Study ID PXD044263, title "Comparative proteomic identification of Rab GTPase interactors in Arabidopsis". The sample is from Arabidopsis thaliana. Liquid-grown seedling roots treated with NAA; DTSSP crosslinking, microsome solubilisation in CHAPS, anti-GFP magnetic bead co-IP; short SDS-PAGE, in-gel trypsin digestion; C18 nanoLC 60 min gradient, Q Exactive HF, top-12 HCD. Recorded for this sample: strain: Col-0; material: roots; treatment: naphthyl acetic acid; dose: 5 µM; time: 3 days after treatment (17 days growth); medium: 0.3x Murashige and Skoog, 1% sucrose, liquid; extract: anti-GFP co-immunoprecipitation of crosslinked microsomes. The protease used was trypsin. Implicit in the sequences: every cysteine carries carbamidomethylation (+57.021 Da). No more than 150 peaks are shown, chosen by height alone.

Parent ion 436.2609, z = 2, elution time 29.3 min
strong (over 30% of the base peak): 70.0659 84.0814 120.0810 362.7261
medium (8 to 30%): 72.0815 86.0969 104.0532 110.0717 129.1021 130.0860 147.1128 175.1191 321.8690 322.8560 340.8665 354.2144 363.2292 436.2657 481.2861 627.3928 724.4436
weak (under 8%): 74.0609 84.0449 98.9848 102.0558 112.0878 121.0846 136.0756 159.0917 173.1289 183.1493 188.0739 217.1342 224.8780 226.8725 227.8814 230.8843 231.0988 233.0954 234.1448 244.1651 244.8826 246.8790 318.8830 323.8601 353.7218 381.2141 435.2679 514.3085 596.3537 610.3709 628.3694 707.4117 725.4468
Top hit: FPLRNPK
Estimated confidence: confident
Other candidates: none found
Mods: none | Chemical formula: C41H66N12O9 | Monoisotopic mass: 870.5076 Da | Precursor mass error: -0.4 ppm | Share of listed intensity explained: 69% | Backbone bonds with an ion: 5 of 6 | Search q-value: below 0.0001 | Precursor neutral mass: 870.507 Da
Fragment assignments: 70.0659 -> Imm-P, 84.0814 -> Imm-K-NH3, 86.0969 -> Imm-L/I, 112.0878 -> Imm-R-NH3, 120.0810 -> Imm-F, 121.0846 -> Imm-F+i, 129.1021 -> y1-H2O, 130.0860 -> y1-NH3, 147.1128 -> y1, 217.1342 -> a2, 244.1651 -> y2, 354.2144 -> y6-NH3(2+), 362.7261 -> y6(2+), 363.2292 -> y6(2+)+i, 481.2861 -> internal PLRN, 514.3085 -> b4, 610.3709 -> y5-NH3, 627.3928 -> y5, 707.4117 -> y6-NH3, 724.4436 -> y6, 725.4468 -> y6+i